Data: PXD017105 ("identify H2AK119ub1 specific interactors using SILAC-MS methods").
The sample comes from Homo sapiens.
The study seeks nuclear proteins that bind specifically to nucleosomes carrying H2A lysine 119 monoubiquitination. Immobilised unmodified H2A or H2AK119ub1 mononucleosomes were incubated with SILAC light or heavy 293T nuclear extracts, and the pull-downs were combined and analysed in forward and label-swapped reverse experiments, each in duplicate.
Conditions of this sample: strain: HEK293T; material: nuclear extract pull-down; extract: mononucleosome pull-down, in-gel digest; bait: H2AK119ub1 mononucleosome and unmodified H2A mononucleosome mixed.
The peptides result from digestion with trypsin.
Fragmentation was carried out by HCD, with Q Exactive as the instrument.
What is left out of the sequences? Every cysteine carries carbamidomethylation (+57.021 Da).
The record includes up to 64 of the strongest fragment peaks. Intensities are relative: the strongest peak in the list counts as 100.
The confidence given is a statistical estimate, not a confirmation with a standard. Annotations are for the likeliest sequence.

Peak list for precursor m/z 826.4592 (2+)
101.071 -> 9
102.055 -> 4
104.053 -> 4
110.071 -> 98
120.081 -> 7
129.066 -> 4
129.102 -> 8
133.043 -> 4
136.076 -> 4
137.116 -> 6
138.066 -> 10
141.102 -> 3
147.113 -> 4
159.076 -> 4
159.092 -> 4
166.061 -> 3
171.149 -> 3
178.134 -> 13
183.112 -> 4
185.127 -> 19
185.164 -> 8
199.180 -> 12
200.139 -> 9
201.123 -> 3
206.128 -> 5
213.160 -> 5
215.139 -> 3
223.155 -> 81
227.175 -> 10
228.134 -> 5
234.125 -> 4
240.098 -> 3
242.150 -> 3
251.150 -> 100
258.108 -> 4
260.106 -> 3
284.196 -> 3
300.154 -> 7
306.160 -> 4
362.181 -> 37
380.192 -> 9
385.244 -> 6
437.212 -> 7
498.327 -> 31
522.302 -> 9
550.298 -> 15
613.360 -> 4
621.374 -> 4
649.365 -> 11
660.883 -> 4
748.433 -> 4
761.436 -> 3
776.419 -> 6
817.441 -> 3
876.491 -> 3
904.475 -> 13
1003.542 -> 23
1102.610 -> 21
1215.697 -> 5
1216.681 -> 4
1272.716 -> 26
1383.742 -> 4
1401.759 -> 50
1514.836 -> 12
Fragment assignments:
251.150  b2
110.071  H immonium
223.155  a2
1401.759  y12
362.181  b3-18
498.327  y4
1272.716  y11
1003.542  y8
1102.610  y9
185.127  y1
550.298  b5
904.475  y7
1514.836  y13
649.365  b6
522.302  a5
101.071  Q immonium
200.139  int. VQ-28
380.192  b3
185.164  int. LV-28
300.154  int. LEG
437.212  b4
776.419  y6
385.244  y3
213.160  int. LV
228.134  int. VQ
1215.697  y10
102.055  E immonium
183.112  int. TV-18
1383.742  y12-18
748.433  b7
136.076  Y immonium
621.374  a6
201.123  int. TV
284.196  y2
817.441  p-18^2
876.491  b8
215.139  int. LT
First choice: HLEGLVVQYDLTVR(+10.01) (very high, 99%)
Calculated mass: 1650.8969 Da
Precursor mass error: +4.2 ppm
Matched intensity: 83%
Bonds covered: 12 of 13
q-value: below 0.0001
Protein: DNA-directed RNA polymerase I subunit RPA1 (POLR1A, O95602)
Observed mass: 1650.904 Da
Residues whose order the peaks leave open: Y9-D10